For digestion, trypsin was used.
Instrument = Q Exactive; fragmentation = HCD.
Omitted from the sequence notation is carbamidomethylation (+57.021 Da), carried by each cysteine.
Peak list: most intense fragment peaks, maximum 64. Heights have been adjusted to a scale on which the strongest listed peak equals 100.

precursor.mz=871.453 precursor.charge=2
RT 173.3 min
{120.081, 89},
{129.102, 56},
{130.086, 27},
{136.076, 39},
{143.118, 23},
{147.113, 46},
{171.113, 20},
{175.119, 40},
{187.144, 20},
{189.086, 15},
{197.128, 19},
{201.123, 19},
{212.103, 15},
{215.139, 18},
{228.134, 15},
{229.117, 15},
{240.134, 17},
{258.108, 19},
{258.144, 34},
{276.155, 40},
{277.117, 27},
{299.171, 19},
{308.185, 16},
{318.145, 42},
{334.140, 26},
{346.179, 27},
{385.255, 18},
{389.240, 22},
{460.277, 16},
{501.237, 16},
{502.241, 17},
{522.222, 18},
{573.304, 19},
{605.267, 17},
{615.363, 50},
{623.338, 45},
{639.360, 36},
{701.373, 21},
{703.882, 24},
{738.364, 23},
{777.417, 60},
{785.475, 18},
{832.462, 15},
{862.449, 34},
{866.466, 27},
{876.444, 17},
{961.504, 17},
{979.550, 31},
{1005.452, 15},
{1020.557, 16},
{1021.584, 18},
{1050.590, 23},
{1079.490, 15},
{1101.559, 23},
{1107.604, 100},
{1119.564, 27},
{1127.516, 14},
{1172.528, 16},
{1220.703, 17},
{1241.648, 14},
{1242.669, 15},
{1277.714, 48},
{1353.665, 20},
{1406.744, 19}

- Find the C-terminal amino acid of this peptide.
  That is lysine (K).

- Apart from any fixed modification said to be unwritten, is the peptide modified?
  None to report.

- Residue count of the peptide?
  A total of 16 residues.

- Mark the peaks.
  147.113  y1 +K
276.155  y2 +E
389.240  y3 +L
460.277  y4 +A
623.338  y5 +Y
738.364  y6 +D
866.466  y7 +K
979.550  y8 +L
1050.590  y9 +A
1107.604  y10 +G
1220.703  y11 +L
1277.714  y12 +G
639.360  y12++
1406.744  y13 +E
703.882  y13++
777.417  y14++ +F
189.086  b2 +ST
522.222  b5 +FEG
876.444  b9
1119.564  b11 +KD
1353.665  b13 +YA
129.102  y1-H2O
130.086  y1-NH3
258.144  y2-H2O
318.145  b3-H2O
1101.559  b11-H2O
862.449  p-H2O++
143.118  internal GL-CO
171.113  internal GL
228.134  internal GLG
277.117  internal FE
299.171  internal GLGA
334.140  internal FEG
120.081  immonium F
136.076  immonium Y

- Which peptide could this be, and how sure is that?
  * STFEGLGALKDYALEK	99%

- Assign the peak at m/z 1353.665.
  For m/z 1353.665, the assignment is b13: the first 13 residues (STFEGLGALKDYA), charge 1+.

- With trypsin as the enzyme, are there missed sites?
  1: after K10.